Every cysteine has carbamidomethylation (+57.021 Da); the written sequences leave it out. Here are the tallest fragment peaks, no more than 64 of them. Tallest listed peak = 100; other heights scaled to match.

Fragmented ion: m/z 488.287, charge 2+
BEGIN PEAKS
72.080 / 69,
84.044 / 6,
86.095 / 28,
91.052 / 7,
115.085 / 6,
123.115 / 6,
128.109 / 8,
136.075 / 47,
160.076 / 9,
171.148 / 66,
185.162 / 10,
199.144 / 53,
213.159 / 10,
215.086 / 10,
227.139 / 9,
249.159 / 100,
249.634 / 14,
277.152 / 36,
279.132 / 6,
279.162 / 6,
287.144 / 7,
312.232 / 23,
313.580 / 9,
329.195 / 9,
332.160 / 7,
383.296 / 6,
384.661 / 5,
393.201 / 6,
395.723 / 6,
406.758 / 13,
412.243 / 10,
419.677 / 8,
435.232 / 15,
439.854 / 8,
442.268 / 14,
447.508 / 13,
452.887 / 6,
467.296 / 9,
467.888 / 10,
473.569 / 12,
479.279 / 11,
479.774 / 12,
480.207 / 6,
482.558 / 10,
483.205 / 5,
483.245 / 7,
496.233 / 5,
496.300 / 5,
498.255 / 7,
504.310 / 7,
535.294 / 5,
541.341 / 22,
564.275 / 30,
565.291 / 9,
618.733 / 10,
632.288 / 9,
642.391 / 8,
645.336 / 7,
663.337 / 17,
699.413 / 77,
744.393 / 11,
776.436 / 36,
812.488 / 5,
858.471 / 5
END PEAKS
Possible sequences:
- YLGTVLGPR (very high, 99%)
Modified residues: none | Explained intensity: 47% | Bond coverage: 6 of 8 | Protein: Large ribosomal subunit protein uL1 (rpl1P, I3R885) | Location: 117-125 | Stretches of unproven order: G7-R9
Peak labels: y3 = 329.195; y4 = 442.268; y5 = 541.341; y6 = 642.391; y7 = 699.413; y8 = 812.488; y8(2+) = 406.758; b2 = 277.152; b4 = 435.232; a2 = 249.159; prec-18(2+) = 479.279; prec-17(2+) = 479.774; internal VL-28 = 185.162; internal VL = 213.159; immonium V = 72.080; immonium L/I = 86.095; immonium Y = 136.075

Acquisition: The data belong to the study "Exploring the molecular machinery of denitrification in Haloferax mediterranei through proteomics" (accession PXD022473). Sample from Haloferax mediterranei ATCC 33500. Experimental condition: strain: R-4 (ATCC 33500); material: membrane fraction (detergent micelles); genotype: wild type; treatment: anaerobic with 50 mM nitrate (denitrifying); time: 6 days anaerobic incubation; medium: 20% salt water with 0.5% yeast extract; extract: Triton X-100 solubilised membrane proteins; method: reversed-phase peptide LC, positive ESI QTOF, Auto MS/MS. Proteins were proteolysed with trypsin. Fragmentation technique: CID.